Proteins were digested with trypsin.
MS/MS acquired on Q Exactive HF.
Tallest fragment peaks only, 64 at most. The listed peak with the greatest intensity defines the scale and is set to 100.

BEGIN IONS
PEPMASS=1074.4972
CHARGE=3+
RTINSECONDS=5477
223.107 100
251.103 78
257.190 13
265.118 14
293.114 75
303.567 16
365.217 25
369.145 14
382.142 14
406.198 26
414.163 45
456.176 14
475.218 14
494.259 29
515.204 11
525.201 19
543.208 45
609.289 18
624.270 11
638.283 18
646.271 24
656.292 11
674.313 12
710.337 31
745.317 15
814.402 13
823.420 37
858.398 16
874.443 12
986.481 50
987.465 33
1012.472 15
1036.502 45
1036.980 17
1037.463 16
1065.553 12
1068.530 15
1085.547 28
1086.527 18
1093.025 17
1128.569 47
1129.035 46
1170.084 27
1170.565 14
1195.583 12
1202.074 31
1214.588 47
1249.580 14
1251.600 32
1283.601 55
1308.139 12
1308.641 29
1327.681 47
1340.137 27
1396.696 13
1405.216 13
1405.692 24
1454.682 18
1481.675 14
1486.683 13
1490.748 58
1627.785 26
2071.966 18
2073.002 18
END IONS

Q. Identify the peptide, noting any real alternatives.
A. SYYELYM[Oxidation]AISDELHYLEVYLTDEFAK, secure

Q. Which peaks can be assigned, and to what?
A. 365.217 y3, 494.259 y4, 609.289 y5, 710.337 y6, 823.420 y7, 986.481 y8, 1085.547 y9, 1214.588 y10, 1327.681 y11, 1490.748 y12, 1627.785 y13, 814.402 y13 2+, 2071.966 y17, 1036.502 y17 2+, 1093.025 y18 2+, 1128.569 y19 2+, 1202.074 y20 2+, 1283.601 y21 2+, 1340.137 y22 2+, 251.103 b2, 414.163 b3, 543.208 b4, 656.292 b5, 1068.530 y9-NH3, 1251.600 y21-CH4SO 2+, 1308.139 y22-CH4SO 2+, 525.201 b4-H2O, 638.283 b5-H2O, 223.107 a2, 265.118 internal YE-CO, 293.114 internal YE, 382.142 internal YM[Oxidation]A, 406.198 internal YEL, 456.176 internal YYE, 1308.641 y22-CH4SO 2+ isotope

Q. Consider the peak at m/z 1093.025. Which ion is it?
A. The m/z 1093.025 peak is y18 2+, meaning the last 18 residues (ISDELHYLEVYLTDEFAK), charge 2+.

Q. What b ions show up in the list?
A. b2, b3, b4 and b5.